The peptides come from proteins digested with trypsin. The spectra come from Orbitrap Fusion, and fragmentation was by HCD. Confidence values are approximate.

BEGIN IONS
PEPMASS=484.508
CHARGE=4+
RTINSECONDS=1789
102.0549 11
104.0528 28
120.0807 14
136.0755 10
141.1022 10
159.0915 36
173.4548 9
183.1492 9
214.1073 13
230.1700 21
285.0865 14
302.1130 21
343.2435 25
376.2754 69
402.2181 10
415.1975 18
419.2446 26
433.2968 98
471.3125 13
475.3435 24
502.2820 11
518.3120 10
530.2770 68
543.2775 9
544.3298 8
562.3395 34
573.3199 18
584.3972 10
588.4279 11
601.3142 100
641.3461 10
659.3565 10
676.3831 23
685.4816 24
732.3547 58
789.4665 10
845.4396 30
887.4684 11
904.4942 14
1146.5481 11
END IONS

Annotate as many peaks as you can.
376.28: y1 +K(tmt)
433.30: y2 +G
562.34: y3 +E
676.38: y4 +N
789.47: y5 +L
904.49: y6 +D
402.22: b2 +(tmt)-DG
530.28: b3 +Q
601.31: b4 +A
732.35: b5 +M
845.44: b6 +L
1146.55: b8 +WD
544.33: y3-H2O
659.36: y4-NH3
887.47: y6-NH3
502.28: a3
573.32: a4
302.11: int(WD)
415.20: int(LWD)
102.05: imm. E
104.05: imm. M
159.09: imm. W
230.17: cleaved tag

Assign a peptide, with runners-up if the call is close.
1. (tmt)-DGQAMLWDLNEGK(tmt) | 99%

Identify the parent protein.
Small ribosomal subunit protein RACK1 (RACK1, P63244), residues 213 to 225.

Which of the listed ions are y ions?
y1, y2, y3, y4, y5 and y6.

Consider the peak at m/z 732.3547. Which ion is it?
At m/z 732.3547 the ion is b5, which denotes the first 5 residues (DGQAM), charge 1+.

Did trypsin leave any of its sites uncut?
No missed sites.